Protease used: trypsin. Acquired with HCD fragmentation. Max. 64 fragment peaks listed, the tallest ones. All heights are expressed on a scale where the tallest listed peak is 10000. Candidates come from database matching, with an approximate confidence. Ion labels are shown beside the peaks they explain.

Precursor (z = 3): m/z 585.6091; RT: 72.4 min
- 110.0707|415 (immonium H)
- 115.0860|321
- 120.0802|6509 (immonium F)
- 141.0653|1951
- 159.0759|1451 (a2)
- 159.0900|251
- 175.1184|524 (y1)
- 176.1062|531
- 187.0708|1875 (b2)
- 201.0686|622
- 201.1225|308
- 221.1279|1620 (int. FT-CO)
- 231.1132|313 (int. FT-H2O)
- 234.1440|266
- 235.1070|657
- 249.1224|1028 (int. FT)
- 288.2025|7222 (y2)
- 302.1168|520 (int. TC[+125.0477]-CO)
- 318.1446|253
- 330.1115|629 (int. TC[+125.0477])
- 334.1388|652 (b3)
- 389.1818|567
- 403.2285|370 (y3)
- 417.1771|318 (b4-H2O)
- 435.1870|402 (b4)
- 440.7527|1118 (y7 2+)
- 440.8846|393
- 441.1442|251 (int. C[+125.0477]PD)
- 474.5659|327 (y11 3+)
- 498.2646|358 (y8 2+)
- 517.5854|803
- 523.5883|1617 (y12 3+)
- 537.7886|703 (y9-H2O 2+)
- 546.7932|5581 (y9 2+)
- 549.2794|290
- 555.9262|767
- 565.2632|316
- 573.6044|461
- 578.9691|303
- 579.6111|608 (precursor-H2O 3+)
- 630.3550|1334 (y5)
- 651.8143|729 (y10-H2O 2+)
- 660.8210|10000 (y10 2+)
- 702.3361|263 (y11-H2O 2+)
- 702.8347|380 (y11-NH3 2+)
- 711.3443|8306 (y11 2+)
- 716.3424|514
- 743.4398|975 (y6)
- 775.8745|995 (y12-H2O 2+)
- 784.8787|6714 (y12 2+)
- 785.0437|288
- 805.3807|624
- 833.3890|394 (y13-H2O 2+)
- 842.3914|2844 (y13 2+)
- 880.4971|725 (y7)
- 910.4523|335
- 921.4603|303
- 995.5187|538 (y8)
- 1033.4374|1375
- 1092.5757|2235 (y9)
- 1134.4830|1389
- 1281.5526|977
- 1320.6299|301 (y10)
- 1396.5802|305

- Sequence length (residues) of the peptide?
  It has 14 residues.

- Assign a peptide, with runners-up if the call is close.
  ADFTC[+125.0477]PDHLNLDLR (almost certain)